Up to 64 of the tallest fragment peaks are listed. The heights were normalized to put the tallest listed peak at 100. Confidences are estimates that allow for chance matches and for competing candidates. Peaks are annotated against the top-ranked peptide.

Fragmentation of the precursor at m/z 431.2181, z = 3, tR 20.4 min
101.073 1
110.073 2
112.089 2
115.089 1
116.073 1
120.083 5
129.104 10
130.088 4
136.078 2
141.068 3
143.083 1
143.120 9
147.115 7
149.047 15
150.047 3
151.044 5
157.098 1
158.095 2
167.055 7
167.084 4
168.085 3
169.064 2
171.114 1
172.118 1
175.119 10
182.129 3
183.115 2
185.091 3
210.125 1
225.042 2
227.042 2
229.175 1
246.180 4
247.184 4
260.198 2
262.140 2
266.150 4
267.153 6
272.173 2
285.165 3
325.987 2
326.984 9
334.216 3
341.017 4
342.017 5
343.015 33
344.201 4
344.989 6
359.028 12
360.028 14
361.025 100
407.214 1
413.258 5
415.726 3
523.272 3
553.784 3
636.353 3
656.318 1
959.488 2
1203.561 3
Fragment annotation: 175.119 [y1 +R] | 415.726 [y6 2+] | 959.488 [y7 +E] | 553.784 [y8 2+ +F] | 407.214 [y6-NH3 2+] | 1203.561 [y9-NH3] | 169.064 [b2-NH3] | 158.095 [a2] | 120.083 [Imm-F]
First choice: ANFEREEQLR, 90%
PTMs: none
Molecular formula: C54H86N18O19
Calculated monoisotopic mass: 1290.6317 Da
Bond coverage: 4 of 9
Protein: Putative transposition regulatory protein TnpC (BG04_4124, A0A0B6AX00)
Species: Priestia megaterium
Observed mass: 1290.632 Da
Residues the ladder does not order: A1-N2, R5-L9

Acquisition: The sample originates from Priestia megaterium NBRC 15308 = ATCC 14581. Proteomic analysis of Priestia megaterium cells on a Q Exactive mass spectrometer. Recorded for this sample: strain: NBRC 15308 (ATCC 14581). Digestion enzyme: trypsin. For these measurements the instrument was Q Exactive.